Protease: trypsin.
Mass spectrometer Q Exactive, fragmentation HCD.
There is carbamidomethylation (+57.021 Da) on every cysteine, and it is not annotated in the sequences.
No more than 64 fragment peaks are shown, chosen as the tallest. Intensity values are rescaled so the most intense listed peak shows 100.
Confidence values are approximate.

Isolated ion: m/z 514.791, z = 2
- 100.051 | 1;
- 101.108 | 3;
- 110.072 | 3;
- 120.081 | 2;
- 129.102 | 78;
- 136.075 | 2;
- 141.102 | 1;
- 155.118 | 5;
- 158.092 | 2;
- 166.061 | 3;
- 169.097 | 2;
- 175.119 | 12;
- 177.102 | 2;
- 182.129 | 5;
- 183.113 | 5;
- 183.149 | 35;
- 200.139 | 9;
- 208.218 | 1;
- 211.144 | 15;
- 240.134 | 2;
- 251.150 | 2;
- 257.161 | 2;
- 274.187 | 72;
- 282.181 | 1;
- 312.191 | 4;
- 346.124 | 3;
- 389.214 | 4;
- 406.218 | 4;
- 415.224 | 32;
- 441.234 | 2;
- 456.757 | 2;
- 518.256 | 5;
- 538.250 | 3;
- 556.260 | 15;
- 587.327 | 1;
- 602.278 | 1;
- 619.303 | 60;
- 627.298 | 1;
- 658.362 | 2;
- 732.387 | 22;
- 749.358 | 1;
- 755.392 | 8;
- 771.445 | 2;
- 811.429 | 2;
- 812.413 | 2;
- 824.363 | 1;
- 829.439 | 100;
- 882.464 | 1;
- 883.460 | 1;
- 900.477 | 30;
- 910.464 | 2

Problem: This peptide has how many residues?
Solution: Number of residues: 9.

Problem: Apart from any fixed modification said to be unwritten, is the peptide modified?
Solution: No.

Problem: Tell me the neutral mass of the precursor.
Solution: From (m/z − 1.00728) × 2 we get 1027.567 Da.

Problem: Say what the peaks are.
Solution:
mz,ion
175.119,y(1) +R
274.187,y(2) +V
389.214,y(3) +D
518.256,y(4) +E
619.303,y(5) +T
732.387,y(6) +I
829.439,y(7) +P
415.224,y(7)^2
900.477,y(8) +A
200.139,b(2) +KA
755.392,b(7)
158.092,y(1)-NH3
257.161,y(2)-NH3
602.278,y(5)-NH3
811.429,y(7)-H2O
812.413,y(7)-NH3
406.218,y(7)-H2O^2
882.464,y(8)-H2O
182.129,b(2)-H2O
183.113,b(2)-NH3
101.108,a(1)
141.102,int(AP-CO)
169.097,int(AP)
183.149,int(PI-CO)
211.144,int(PI)
282.181,int(API)
312.191,int(PIT)
346.124,int(TED)
441.234,int(PITE)
556.260,int(PITED)
883.460,y(8)-H2O M+1

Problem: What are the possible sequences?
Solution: KAPITEDVR
Match confidence: very strong, 99%
Could also be: none in contention

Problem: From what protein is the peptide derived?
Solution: Cardiomyopathy-associated protein 5 (CMYA5, Q8N3K9), residues 3322 to 3330.

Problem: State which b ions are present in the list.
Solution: b2 and b7.

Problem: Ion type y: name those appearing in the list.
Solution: y1, y2, y3, y4, y5, y6, y7 and y8.